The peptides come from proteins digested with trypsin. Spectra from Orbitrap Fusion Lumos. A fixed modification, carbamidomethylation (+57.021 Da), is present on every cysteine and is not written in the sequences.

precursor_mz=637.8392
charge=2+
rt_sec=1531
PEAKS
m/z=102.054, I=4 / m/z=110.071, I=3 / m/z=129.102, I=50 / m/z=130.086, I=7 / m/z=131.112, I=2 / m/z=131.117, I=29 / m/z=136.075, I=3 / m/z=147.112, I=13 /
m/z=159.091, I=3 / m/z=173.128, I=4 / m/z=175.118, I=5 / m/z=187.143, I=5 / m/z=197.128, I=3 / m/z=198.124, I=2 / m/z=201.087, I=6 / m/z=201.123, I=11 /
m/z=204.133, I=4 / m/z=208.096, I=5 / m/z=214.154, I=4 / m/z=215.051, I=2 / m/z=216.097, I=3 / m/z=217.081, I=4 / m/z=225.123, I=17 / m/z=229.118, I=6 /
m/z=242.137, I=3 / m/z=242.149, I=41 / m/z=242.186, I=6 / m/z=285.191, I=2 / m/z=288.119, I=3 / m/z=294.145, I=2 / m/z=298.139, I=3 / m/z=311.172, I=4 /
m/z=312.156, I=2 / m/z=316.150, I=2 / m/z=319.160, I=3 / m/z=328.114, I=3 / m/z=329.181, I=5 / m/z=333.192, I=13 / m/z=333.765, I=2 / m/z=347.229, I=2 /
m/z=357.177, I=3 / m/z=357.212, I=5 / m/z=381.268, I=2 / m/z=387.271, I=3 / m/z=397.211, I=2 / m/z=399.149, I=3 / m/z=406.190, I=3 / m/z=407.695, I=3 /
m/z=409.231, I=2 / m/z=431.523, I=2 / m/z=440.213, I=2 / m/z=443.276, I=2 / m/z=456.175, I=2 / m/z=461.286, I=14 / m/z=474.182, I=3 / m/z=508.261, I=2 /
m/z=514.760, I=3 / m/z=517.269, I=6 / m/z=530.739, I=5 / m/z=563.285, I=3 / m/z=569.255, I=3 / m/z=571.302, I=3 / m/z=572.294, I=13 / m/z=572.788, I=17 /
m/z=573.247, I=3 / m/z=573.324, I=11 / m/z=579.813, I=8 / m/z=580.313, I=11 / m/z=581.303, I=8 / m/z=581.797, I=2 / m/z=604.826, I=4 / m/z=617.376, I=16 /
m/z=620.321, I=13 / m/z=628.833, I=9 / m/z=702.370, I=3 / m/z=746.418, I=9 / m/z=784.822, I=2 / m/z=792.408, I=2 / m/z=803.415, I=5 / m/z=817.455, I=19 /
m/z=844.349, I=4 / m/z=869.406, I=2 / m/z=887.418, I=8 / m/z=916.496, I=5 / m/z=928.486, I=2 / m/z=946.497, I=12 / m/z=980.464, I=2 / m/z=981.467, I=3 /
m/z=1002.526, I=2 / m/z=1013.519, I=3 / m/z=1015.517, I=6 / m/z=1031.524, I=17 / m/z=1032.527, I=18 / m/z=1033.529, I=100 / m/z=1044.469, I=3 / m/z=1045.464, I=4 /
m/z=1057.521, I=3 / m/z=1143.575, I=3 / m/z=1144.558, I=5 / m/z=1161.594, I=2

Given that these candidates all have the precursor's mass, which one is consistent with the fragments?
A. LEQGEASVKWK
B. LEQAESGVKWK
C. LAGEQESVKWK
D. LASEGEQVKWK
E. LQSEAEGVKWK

The peptide is LQSEAEGVKWK (E). Ion matches (b and y): 5 for A, 6 for B, 8 for C, 7 for D and 14 for E.

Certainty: firm
Fragment matches:
- immonium E, 102.054
- y1-18, 129.102
- y1-17, 130.086
- y1, 147.112
- immonium W, 159.091
- internal-EA, 201.087
- a2, 214.154
- internal-QS, 216.097
- internal-SE, 217.081
- b2-17, 225.123
- b2, 242.149
- internal-GVK, 285.191
- internal-SEA, 288.119
- b3-18, 311.172
- b3-17, 312.156
- b3, 329.181
- y2, 333.192
- internal-AEGV, 357.177
- y7^2, 409.231
- b4-18, 440.213
- y3-18, 443.276
- y3, 461.286
- y9-18^2, 508.261
- y9^2, 517.269
- y10-18^2, 572.294
- y10-17^2, 572.788
- y10^2, 581.303
- y5, 617.376
- precursor-18^2, 628.833
- y6, 746.418
- y7, 817.455
- y8-18, 928.486
- y8, 946.497
- y9-18, 1015.517
- y9, 1033.529
- y10-18, 1143.575
- y10-17, 1144.558
- y10, 1161.594